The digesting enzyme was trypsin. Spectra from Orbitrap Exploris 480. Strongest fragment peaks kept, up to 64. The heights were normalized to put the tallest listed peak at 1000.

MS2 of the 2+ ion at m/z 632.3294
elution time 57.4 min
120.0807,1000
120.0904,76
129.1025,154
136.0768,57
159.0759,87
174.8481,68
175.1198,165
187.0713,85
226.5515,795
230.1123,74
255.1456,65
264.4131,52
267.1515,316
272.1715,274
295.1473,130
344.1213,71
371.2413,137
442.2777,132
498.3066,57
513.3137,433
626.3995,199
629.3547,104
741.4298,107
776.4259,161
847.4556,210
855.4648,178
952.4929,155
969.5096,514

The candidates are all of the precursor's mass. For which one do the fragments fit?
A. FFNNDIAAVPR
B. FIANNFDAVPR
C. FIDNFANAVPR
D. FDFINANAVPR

Candidate A. Matched b and y fragment ions: 10 for A, 4 for B, 4 for C and 4 for D.

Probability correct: 99%
Peak assignments:
y1	175.1198
y2	272.1715
y3	371.2413
y4	442.2777
y5	513.3137
y6	626.3995
y7	741.4298
y8	855.4648
y9	969.5096
b2	295.1473
y2-NH3	255.1456
y9-NH3	952.4929
a2	267.1515
NND internal	344.1213
imm F	120.0807